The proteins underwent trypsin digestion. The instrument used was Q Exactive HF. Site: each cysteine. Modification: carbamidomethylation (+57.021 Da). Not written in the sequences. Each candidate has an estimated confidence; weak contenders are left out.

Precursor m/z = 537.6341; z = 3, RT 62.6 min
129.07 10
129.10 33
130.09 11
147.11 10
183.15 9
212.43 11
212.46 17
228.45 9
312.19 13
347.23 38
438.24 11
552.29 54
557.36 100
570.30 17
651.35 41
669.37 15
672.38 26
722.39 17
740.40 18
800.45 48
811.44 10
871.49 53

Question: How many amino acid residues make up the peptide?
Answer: 16 residues long.

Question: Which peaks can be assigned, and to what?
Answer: 147.11 -> y1, 347.23 -> y3, 557.36 -> y5, 672.38 -> y6, 800.45 -> y8, 871.49 -> y9, 570.30 -> b5, 669.37 -> b6, 740.40 -> b7, 811.44 -> b8, 129.10 -> y1-H2O, 130.09 -> y1-NH3, 438.24 -> b4-H2O, 552.29 -> b5-H2O, 651.35 -> b6-H2O, 722.39 -> b7-H2O, 129.07 -> int(AG)

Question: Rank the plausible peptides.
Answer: EGLRNVAAGADPISLK (0.99)